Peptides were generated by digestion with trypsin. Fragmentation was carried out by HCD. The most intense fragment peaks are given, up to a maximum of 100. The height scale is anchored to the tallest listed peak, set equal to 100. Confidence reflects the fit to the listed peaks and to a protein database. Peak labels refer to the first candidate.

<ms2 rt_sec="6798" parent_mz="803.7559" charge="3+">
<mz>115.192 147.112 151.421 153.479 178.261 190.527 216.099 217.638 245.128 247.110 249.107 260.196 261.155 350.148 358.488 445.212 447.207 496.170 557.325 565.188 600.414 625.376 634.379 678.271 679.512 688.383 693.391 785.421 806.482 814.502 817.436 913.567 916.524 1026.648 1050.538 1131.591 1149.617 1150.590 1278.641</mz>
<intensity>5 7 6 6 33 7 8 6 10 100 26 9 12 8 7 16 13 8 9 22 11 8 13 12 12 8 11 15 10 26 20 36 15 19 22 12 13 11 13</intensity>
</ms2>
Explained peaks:
147.112: y1 +K
261.155: y2 +N
688.383: y6
817.436: y7 +E
916.524: y8 +V
1131.591: y10 +TN
693.391: b6
806.482: b7 +L
1050.538: b9 +ED
1149.617: b10 +V
1278.641: b11 +E
557.325: y5-NH3
Peptide call: IDLTHLLEDVETNVENLSINK
How sure: 90%
Formula: C104H173N27O38 | Precursor error: +1.0 ppm | Matched intensity: 25% | Measured neutral mass: 2408.246 Da